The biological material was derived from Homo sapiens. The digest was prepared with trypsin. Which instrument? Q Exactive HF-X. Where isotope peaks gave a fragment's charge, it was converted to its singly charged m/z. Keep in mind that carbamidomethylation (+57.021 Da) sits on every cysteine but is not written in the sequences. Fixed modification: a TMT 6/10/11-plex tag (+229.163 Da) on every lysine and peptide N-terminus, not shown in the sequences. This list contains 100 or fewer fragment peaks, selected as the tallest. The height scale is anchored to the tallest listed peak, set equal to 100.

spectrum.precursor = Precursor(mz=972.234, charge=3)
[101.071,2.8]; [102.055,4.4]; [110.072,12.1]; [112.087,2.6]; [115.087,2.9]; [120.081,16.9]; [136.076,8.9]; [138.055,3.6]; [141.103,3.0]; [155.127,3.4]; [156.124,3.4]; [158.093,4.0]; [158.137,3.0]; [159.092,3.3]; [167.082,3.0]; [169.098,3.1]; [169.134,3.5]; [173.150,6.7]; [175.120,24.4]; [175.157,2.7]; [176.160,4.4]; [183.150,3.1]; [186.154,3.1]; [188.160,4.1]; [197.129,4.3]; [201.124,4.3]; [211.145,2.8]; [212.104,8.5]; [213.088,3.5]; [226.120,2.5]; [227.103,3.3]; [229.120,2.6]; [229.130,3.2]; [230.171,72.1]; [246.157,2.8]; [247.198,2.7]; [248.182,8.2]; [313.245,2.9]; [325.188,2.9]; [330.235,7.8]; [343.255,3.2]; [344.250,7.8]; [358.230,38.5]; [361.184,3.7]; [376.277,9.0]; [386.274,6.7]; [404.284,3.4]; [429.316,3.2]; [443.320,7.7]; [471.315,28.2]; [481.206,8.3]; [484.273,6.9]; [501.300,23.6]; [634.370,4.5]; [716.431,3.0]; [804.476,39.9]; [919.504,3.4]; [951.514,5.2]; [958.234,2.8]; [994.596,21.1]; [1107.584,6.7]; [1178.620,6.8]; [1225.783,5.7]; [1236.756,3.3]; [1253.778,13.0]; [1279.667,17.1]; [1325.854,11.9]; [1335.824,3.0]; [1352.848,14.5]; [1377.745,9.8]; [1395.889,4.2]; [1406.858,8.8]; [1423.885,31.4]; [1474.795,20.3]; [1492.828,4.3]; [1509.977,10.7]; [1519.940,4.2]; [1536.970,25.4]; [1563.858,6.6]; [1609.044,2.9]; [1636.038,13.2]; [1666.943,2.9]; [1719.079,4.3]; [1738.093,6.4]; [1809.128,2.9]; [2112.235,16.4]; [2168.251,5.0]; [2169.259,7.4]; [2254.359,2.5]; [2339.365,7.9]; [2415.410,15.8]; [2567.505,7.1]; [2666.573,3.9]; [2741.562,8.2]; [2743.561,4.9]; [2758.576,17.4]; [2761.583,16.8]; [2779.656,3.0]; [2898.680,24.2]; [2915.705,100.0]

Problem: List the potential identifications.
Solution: RDPLANKVALVTASTDGIGFAIAR - 0.99

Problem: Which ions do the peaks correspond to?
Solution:
imm R-NH3 112.087
imm F 120.081
y1-NH3 158.093
y1 175.120
y2-NH3 229.130
cleaved tag 230.171
y2 246.157
b1 386.274
b2-NH3 484.273
b2 501.300
y6 634.370
y8 804.476
y9 919.504
y11 1107.584
y12 1178.620
a7 1225.783
b7-NH3 1236.756
b7 1253.778
y13 1279.667
b8-NH3 1335.824
b8 1352.848
a9 1395.889
b9-NH3 1406.858
b9 1423.885
y15-NH3 1474.795
b10-NH3 1519.940
b10 1536.970
b11 1636.038
b12-H2O 1719.079
b17 2168.251
b17 M+1 2169.259